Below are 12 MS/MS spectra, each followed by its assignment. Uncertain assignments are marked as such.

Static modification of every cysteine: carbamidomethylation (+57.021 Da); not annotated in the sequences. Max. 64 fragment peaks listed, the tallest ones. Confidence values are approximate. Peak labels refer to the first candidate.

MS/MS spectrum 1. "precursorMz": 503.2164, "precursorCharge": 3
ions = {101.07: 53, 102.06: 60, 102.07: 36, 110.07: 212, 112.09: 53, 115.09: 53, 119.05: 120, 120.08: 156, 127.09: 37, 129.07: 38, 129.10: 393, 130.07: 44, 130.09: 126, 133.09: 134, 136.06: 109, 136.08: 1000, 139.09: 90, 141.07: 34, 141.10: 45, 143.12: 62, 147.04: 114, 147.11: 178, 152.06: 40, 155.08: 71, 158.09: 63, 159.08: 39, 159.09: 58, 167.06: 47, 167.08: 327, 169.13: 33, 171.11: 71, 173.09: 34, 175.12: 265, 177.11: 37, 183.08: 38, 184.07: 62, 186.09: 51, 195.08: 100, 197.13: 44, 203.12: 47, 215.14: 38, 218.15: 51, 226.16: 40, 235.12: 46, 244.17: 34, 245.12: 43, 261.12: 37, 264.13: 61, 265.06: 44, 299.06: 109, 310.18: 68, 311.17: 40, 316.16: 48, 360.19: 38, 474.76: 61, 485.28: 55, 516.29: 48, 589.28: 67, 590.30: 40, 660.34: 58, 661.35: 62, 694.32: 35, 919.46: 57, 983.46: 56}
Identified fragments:
147.11	y1
310.18	y2
983.46	y7
261.12	b2
129.10	y1-18
130.09	y1-17
694.32	y5-64
136.08	immonium Y
159.09	immonium W
Rank 1: YPS[+79.9663]PPKDM[+15.9949]WYK, good
Calculated mass: 1506.6255 Da
Matched intensity: 34%

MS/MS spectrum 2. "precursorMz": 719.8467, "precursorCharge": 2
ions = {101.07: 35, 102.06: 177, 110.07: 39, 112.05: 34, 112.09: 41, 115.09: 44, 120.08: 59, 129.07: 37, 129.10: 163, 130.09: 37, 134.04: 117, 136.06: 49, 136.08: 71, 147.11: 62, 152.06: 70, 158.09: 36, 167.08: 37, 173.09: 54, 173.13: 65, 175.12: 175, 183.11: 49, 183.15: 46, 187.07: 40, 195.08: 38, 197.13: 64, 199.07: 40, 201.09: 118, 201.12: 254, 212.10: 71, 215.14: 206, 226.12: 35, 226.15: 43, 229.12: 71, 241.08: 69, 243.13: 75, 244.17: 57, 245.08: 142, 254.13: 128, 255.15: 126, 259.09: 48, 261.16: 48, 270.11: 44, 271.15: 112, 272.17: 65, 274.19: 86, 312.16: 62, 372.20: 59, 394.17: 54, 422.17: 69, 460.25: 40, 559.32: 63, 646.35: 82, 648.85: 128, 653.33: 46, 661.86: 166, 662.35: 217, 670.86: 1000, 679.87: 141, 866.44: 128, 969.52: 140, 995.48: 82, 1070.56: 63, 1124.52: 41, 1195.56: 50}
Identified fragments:
175.12	y1
272.17	y2
460.25	y4
559.32	y5
271.15	b2
372.20	b3
158.09	y1-17
255.15	y2-17
969.52	y9-98
1070.56	y10-98
254.13	b2-17
670.86	parent-98^2
112.09	immonium R-17
Rank 1: NRTPS[+79.9663]MLVTSPR, good
Calculated mass: 1437.6799 Da
Matched intensity: 34%

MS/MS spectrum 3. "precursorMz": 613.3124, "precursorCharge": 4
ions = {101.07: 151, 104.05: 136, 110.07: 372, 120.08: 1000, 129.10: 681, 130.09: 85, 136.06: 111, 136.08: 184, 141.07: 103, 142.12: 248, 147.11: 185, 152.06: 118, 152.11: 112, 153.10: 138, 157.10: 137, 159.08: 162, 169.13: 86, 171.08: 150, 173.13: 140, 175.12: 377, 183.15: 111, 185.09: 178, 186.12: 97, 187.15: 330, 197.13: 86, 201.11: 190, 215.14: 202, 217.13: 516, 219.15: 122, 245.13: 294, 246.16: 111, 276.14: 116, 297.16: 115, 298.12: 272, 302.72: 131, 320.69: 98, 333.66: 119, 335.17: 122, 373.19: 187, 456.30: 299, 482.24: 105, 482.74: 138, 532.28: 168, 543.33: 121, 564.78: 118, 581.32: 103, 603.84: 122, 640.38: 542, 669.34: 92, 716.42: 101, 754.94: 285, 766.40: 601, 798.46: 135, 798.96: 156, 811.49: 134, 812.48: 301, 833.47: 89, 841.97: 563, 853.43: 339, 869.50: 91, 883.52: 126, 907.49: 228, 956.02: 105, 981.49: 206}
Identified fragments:
175.12	y1
246.16	y2
456.30	y4
543.33	y5
640.38	y6
320.69	y6^2
754.94	y14^2
798.46	y15^2
841.97	y16^2
907.49	y17^2
956.02	y18^2
215.14	b2
197.13	b2-18
187.15	a2
104.05	immonium M
136.08	immonium Y
798.96	y15^2 iso1
Rank 1: LTGTS[+79.9663]PMSSPIRPGYGKPSPLAR, fair; or LTGT[+79.9663]SPMSSPIRPGYGKPSPLAR, speculative
The peaks do not settle the modification site.

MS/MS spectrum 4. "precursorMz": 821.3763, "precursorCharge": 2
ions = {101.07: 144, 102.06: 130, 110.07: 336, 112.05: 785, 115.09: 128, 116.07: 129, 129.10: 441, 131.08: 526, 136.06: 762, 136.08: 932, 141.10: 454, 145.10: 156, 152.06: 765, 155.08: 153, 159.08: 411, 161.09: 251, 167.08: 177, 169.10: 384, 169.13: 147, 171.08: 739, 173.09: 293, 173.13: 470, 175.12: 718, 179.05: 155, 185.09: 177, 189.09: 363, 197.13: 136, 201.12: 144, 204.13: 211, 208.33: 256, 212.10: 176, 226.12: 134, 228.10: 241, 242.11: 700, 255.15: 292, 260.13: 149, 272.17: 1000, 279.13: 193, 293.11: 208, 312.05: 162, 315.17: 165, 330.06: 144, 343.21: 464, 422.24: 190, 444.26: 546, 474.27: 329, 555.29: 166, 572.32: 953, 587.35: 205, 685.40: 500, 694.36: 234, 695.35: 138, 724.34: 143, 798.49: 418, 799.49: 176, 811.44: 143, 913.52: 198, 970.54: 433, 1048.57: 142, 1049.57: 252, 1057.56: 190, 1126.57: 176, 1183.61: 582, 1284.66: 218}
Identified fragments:
175.12	y1
272.17	y2
343.21	y3
444.26	y4
572.32	y5
685.40	y6
798.49	y7
913.52	y8
970.54	y9
1057.56	y10
189.09	b2
260.13	b3
255.15	y2-17
555.29	y5-17
1126.57	y11-98
1183.61	y12-98
1284.66	y13-98
171.08	b2-18
242.11	b3-18
161.09	a2
131.08	internal SA-28
141.10	internal AP-28
145.10	internal AT-28
155.08	internal AT-18
159.08	internal SA
169.10	internal AP
173.09	internal AT
101.07	immonium Q
Rank 1: TSATGS[+79.9663]SGDLIQTAPR, good
Calculated mass: 1640.7407 Da
Matched intensity: 55%

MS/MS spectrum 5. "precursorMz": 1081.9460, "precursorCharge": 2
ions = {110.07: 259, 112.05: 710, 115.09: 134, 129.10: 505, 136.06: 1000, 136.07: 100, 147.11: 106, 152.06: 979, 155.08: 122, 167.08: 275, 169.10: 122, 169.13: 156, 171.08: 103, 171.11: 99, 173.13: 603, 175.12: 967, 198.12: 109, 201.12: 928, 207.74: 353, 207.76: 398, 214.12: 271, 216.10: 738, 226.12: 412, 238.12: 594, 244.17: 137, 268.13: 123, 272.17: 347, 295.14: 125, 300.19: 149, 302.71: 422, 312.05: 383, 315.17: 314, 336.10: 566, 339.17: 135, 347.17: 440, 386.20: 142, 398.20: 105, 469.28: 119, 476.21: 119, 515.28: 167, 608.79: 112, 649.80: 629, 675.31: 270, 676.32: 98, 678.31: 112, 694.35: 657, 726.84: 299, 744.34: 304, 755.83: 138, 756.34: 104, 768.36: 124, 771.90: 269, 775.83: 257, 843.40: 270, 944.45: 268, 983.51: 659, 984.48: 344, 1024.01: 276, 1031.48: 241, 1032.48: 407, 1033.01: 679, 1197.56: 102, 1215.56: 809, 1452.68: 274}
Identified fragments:
175.12	y1
347.17	y3
476.21	y4
675.31	y6
201.12	b2
300.19	b3
515.28	b5
744.34	y7-98
843.40	y8-98
944.45	y9-98
1031.48	y10-98
1215.56	y12-98
775.83	y15-98^2
173.13	a2
315.17	internal VNT
336.10	internal PGT[+79.9663]
Rank 1: SLVNTPGT[+79.9663]PSSTVS[+79.9663]AQEGDR, good
Calculated mass: 2161.8930 Da
Matched intensity: 31%

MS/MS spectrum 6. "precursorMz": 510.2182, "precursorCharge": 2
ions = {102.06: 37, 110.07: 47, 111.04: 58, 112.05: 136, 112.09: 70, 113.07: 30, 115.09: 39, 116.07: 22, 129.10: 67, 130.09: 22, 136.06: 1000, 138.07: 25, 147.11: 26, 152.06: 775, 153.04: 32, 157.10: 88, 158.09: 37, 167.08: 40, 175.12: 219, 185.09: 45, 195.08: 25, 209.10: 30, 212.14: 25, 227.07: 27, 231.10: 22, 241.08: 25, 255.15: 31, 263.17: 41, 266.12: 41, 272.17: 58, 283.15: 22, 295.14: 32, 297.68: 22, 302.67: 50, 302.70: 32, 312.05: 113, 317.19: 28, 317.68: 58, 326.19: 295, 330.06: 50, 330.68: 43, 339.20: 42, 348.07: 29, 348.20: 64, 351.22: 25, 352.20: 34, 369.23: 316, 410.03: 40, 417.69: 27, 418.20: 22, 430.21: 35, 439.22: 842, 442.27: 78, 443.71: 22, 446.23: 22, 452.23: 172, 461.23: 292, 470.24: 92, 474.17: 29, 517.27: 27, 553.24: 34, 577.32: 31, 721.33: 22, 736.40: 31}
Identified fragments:
175.12	y1
272.17	y2
369.23	y3
263.17	y4^2
227.07	b2
158.09	y1-17
255.15	y2-17
351.22	y3-18
352.20	y3-17
297.68	y5-98^2
348.20	y6-98^2
553.24	b5-98
461.23	parent-98^2
112.09	immonium R-17
Rank 1: [-17.0265]-QDTS[+79.9663]RPPR, good; or [-17.0265]-QDT[+79.9663]SRPPR, speculative
The peaks do not settle the modification site.
Calculated mass: 1018.4233 Da
Matched intensity: 20%

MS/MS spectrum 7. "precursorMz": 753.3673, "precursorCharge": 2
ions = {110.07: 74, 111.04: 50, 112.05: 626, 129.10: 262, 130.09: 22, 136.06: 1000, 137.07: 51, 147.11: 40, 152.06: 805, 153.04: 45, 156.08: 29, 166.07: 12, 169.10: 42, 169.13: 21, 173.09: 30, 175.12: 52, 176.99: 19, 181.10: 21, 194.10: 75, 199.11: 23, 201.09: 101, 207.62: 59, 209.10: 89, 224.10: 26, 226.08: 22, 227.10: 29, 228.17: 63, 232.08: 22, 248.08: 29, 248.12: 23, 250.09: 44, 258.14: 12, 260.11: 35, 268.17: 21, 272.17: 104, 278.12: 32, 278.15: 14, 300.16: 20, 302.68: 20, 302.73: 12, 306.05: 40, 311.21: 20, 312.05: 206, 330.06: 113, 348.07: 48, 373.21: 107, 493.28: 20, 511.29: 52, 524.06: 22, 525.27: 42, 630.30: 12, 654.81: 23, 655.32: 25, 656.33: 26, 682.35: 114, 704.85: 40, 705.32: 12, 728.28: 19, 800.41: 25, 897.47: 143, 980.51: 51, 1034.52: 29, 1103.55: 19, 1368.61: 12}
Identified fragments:
147.11	y1
373.21	y3
800.41	y7
897.47	y8
201.09	b2
300.16	b3
129.10	y1-18
130.09	y1-17
258.14	y2-18
980.51	y9-98
511.29	b5-98
173.09	a2
Rank 1: AEVKT[+79.9663]PPTTQPEK, good
Calculated mass: 1504.7174 Da
Matched intensity: 16%

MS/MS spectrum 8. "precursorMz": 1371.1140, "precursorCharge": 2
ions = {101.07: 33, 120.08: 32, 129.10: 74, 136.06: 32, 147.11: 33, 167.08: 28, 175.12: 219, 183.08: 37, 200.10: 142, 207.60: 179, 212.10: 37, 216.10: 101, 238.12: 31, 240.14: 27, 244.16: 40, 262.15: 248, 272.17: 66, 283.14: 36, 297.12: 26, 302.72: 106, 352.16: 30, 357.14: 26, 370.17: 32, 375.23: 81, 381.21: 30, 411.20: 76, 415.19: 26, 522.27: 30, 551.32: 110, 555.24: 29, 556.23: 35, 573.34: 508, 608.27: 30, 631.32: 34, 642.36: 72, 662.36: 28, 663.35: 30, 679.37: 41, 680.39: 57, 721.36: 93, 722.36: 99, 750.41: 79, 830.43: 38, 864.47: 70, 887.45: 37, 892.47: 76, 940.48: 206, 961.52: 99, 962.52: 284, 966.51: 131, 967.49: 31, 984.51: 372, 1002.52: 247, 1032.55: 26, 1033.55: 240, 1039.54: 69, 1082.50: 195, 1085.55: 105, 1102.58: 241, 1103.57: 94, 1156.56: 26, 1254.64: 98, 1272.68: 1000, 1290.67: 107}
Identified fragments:
175.12	y1
262.15	y2
375.23	y3
573.34	y5
1082.50	y10
200.10	b2
415.19	b4
642.36	y6-98
830.43	y8-98
984.51	y10-98
1085.55	y11-98
183.08	b2-17
297.12	b3-17
556.23	b6-17
101.07	immonium Q
120.08	immonium F
Rank 1: AQNTGTSTGSFGSGSFATPGSTS[+79.9663]PTLSR, good
Calculated mass: 2740.1977 Da
Matched intensity: 31%

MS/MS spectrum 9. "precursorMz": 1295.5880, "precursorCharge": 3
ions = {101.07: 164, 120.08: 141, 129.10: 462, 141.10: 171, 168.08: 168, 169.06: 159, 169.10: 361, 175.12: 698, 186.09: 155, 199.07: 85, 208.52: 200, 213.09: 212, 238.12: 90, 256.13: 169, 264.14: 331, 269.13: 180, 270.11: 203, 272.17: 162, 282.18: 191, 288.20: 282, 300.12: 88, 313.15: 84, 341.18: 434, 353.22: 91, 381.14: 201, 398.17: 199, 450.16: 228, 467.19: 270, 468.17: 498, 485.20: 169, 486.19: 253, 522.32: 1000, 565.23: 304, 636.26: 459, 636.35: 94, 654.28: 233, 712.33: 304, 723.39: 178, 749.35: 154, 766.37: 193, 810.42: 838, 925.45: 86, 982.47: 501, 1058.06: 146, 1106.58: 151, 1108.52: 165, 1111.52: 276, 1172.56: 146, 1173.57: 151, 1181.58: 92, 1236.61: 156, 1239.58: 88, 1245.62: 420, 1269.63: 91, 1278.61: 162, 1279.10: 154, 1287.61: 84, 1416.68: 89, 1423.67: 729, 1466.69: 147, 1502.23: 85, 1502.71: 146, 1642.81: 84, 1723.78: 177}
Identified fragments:
175.12	y1
288.20	y2
522.32	y4
636.35	y5
723.39	y6
810.42	y7
925.45	y8
982.47	y9
1111.52	y10
1239.58	y11
1423.67	y13
712.33	y13^2
1723.78	y16
186.09	b2
1108.52	y22-98^2
1172.56	y23-98^2
1278.61	y25-98^2
1466.69	y29-98^2
1502.23	y30-98^2
1642.81	y33-98^2
168.08	b2-18
169.06	b2-17
269.13	b3-18
270.11	b3-17
398.17	b4-18
485.20	b5-18
486.19	b5-17
654.28	b7-17
766.37	b8-18
101.07	a1
141.10	internal PA-28
169.10	internal PA
213.09	internal PD
238.12	internal SPA-18
256.13	internal SPA
282.18	internal PAL
313.15	internal PSQ
341.18	internal PDK
353.22	internal PALA
Rank 1: QGTESPALATSSTPDKPAS[+79.9663]LAAGNEPSQEGDSSNPHIR, tentative; or QGTESPALATSST[+79.9663]PDKPASLAAGNEPSQEGDSSNPHIR, speculative; or QGTESPALATS[+79.9663]STPDKPASLAAGNEPSQEGDSSNPHIR, speculative; or QGTESPALATSS[+79.9663]TPDKPASLAAGNEPSQEGDSSNPHIR, speculative
The peaks do not settle the modification site.

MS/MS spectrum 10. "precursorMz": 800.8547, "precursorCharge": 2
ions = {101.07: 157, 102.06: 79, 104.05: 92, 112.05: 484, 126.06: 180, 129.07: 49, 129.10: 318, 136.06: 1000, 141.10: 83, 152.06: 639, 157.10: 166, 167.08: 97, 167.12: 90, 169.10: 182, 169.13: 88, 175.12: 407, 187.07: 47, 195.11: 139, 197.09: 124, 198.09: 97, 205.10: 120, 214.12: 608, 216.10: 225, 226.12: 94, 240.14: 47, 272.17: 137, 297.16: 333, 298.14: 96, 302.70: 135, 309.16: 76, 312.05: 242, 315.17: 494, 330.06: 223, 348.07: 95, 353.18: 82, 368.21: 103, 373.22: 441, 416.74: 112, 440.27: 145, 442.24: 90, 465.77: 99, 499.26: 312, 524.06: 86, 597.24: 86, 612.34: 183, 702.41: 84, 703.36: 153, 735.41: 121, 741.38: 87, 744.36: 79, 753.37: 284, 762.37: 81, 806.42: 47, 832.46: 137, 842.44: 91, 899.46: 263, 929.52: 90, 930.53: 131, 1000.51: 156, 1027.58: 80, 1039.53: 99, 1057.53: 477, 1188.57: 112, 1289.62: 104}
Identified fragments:
175.12	y1
373.22	y3
597.24	y5
214.12	b2
315.17	b3
442.24	y4-98
499.26	y5-98
612.34	y6-98
741.38	y7-98
842.44	y8-98
899.46	y9-98
1000.51	y10-98
1057.53	y11-98
1188.57	y12-98
1289.62	y13-98
197.09	b2-17
297.16	b3-18
298.14	b3-17
198.09	internal GTG-18
216.10	internal GTG
102.06	immonium E
104.05	immonium M
Rank 1: VNTMGTGTELGS[+79.9663]PTR, firm
Calculated mass: 1599.6964 Da
Matched intensity: 42%

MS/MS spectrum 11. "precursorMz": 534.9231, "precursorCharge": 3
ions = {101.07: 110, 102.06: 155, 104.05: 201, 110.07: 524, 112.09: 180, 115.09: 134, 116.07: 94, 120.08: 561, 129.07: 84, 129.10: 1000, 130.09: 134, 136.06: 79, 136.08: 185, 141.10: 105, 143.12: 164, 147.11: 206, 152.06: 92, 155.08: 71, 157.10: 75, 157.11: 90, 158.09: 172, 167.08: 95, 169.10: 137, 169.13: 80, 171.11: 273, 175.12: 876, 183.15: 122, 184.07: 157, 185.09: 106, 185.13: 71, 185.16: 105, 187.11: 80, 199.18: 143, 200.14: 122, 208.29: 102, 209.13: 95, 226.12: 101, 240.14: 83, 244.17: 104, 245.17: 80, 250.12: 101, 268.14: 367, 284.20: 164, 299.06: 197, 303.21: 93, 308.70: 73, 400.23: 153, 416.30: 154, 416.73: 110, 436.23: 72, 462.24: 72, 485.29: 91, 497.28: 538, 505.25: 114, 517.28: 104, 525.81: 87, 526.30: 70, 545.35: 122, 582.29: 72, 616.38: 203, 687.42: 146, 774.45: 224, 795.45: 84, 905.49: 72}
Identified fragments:
175.12	y1
303.21	y2
416.30	y3
545.35	y4
616.38	y5
308.70	y5^2
687.42	y6
774.45	y7
905.49	y8
200.14	b2
184.07	b3^2
157.11	y1-18
158.09	y1-17
102.06	immonium E
104.05	immonium M
112.09	immonium R-17
Rank 1: AKS[+79.9663]ETTMSAAELKR, tentative; or AKSET[+79.9663]TMSAAELKR, speculative; or AKSETT[+79.9663]MSAAELKR, speculative
The peaks do not settle the modification site.

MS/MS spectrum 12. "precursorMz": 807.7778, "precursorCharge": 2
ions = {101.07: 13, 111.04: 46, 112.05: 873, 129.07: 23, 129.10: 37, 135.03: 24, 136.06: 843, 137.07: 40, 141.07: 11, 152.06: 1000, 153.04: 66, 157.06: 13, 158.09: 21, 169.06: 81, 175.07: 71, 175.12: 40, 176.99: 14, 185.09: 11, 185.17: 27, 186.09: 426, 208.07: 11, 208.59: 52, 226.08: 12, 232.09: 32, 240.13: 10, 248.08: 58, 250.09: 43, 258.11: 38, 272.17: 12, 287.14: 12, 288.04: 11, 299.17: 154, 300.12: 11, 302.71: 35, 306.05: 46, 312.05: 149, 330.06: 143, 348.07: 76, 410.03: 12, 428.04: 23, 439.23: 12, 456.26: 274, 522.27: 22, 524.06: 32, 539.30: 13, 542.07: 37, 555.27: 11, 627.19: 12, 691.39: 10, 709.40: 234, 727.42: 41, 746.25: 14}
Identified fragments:
186.09	b2
299.17	b3
175.07	y2-98
169.06	b2-17
158.09	a2
101.07	immonium Q
Rank 1: GQIVT[+79.9663]TESDDDTSS[+79.9663], speculative; or GQIVTT[+79.9663]ESDDDTSS[+79.9663], speculative; or GQIVTTES[+79.9663]DDDTSS[+79.9663], speculative
The peaks do not settle the modification site.

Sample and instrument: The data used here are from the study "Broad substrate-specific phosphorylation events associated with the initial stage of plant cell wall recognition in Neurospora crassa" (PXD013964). The specimen is from Neurospora crassa. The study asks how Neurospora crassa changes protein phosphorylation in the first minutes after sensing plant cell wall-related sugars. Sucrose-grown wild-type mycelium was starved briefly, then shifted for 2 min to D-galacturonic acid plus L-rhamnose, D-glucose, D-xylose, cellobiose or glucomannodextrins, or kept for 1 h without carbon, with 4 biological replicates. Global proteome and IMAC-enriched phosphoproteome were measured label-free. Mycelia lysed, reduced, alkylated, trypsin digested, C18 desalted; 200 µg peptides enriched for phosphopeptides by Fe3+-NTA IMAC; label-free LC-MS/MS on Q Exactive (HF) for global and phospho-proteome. Enzyme used for proteolysis: trypsin.